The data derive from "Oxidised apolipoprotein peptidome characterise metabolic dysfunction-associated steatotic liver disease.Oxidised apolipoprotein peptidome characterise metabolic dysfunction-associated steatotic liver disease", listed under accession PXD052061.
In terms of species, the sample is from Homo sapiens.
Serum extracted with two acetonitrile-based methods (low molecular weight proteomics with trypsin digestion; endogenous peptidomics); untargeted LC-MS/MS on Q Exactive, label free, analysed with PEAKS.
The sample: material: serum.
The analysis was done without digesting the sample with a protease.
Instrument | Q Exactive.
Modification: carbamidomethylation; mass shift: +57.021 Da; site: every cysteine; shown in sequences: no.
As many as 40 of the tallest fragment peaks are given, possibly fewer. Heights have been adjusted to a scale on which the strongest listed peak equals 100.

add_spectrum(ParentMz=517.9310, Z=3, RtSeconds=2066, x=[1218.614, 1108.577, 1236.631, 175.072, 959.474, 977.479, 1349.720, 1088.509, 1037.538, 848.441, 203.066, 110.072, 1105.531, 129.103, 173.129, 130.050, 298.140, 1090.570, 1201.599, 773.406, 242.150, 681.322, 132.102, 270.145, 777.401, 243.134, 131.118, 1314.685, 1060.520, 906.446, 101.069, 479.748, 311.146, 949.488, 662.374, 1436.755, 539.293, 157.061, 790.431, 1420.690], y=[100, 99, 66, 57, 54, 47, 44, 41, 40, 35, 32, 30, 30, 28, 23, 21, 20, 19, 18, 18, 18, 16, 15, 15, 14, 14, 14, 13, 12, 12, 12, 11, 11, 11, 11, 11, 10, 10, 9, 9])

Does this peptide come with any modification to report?
Negative.

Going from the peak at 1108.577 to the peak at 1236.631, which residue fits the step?
Difference 128.054, in line with glutamine (Q) (residue mass 128.059).

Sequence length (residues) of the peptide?
Its length is 14 residues.

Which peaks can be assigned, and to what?
y1 132.102, y6 681.322, y9 1037.538, y10 1108.577, y11 1236.631, y12 1349.720, y13 1436.755, b2 203.066, b13 1420.690, y2-H2O 243.134, y10-H2O 1090.570, b3-H2O 298.140, a2 175.072, LQ internal 242.150, imm. H 110.072

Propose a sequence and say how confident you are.
DSLQASLRPHADEL (confidence 0.99)

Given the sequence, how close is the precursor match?
The expected m/z is 517.9302, making the error +1.5 ppm.

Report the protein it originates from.
Apolipoprotein A-IV (APOA4, P06727), residues 173 to 186.